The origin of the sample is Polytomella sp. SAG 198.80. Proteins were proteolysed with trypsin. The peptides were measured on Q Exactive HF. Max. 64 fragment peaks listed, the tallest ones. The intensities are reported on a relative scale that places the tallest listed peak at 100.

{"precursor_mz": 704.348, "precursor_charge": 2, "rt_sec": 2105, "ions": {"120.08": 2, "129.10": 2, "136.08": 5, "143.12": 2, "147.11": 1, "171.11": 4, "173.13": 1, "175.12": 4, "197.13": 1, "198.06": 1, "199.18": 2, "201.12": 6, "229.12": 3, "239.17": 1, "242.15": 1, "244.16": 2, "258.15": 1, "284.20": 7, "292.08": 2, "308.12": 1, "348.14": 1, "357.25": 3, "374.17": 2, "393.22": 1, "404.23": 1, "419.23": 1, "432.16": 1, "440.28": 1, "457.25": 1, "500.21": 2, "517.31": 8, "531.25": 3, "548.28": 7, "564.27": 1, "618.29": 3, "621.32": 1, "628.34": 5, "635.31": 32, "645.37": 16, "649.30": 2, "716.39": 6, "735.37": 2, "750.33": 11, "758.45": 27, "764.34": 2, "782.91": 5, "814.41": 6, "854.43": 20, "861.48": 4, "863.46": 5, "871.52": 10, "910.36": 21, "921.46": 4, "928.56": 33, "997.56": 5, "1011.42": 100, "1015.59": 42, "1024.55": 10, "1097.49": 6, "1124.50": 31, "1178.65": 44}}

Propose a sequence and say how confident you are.
GILITC[+57.0215]DSPFER, almost certain, 99%

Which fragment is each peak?
imm(F) = 120.08, a2 = 143.12, b2 = 171.11, y1 = 175.12, b3 = 284.20, internal-PFE = 374.17, y4-17 = 531.25, y4 = 548.28, y5-17 = 618.29, y5 = 635.31, y6 = 750.33, y7 = 910.36, y8 = 1011.42, y9 = 1124.50

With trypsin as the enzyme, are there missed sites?
Missed cleavages: none.

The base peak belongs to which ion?
The ion y8 accounts for m/z 1011.42: the last 8 residues (TCDSPFER), charge 1+.

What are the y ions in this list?
y1, y4, y5, y6, y7, y8 and y9.